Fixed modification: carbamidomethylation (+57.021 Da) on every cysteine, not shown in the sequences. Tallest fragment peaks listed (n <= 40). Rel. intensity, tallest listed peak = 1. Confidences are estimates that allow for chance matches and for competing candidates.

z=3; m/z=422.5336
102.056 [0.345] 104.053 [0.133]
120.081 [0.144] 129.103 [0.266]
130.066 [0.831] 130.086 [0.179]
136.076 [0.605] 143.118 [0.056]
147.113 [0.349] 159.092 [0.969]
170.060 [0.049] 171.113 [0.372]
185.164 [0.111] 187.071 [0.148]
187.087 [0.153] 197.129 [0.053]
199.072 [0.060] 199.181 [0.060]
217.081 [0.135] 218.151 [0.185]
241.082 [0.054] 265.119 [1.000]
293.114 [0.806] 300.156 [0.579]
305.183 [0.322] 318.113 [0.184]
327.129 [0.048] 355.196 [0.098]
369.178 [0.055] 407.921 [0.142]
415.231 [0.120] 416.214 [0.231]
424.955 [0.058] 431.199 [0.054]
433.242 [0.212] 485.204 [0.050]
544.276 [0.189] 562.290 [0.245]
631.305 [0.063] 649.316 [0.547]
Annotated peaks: y1 +K = 147.11 | y2 +A = 218.15 | y3 +S = 305.18 | y4 +Q = 433.24 | y5 +E = 562.29 | y6 +S = 649.32 | b2 +LG = 171.11 | b3 +E = 300.16 | b4 +M = 431.20 | y1-H2O = 129.10 | y1-NH3 = 130.09 | y4-H2O = 415.23 | y4-NH3 = 416.21 | y5-H2O = 544.28 | y6-H2O = 631.31 | a2 = 143.12 | int(GE) = 187.07 | int(SE-H2O) = 199.07 | int(SE) = 217.08 | int(GEM) = 318.11 | immonium E = 102.06 | immonium M = 104.05 | immonium W = 159.09
Putative peptide: LGEMWSEQSAK
Estimated probability: 99%
Chemical formula: C54H84N14O19S
Monoisotopic mass: 1264.5758 Da
Share of listed intensity explained: 58%
Bond coverage: 9 of 10
Protein match: High mobility group protein B2 (HMGB2, P26583)
Taxon: Homo sapiens
Measured neutral mass: 1264.579 Da
Residues the ladder does not order: L1-G2

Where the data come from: Taxonomy: Homo sapiens. Experimental condition: material: colorectal tissue, microdissected cells (FFPE); clinical group: adenoma. Protease: trypsin. Precursors were fragmented using HCD.